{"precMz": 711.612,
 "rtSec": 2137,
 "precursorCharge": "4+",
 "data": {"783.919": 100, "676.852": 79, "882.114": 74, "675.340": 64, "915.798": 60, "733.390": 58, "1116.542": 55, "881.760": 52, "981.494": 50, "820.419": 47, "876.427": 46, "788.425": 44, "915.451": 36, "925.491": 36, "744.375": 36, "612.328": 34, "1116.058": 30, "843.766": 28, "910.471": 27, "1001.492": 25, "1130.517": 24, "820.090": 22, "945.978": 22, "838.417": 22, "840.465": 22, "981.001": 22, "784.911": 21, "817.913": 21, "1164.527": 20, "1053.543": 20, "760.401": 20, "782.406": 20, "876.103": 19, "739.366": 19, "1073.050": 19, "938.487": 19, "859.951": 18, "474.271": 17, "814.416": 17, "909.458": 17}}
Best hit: VTNANLSAAADNLTLEVAQHLGENTVR plus a sodium ion in place of a proton (+21.982 Da), site not determined (confidence 0.90)
Organism: Myxococcus xanthus; Measured neutral mass: 2842.419 Da
Ions assigned:
- y14^2, 783.92
- y12^2, 676.85
- y6, 675.34
- y13^2, 733.39
- y25^3, 881.76
- y23^3 M+1, 820.42
- y7, 788.43
- y26^3, 915.45
- y8, 925.49
- y21^3, 744.38
- y11^2, 612.33
- y21^2, 1116.06
- y24^3, 843.77
- y18^2, 1001.49
- y23^3, 820.09
- y15^2, 840.47
- b12, 1164.53
- y9, 1053.54

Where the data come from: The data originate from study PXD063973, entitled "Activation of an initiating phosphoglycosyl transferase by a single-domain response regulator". Material from Myxococcus xanthus DK 1622 was analysed. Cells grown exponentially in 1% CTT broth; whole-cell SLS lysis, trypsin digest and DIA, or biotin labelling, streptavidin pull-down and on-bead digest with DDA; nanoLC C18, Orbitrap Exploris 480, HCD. Conditions of this sample: strain: DK1622 background; material: cells. Enzymatic digestion was performed using trypsin. Note that the data were acquired on Orbitrap Exploris 480 with HCD fragmentation.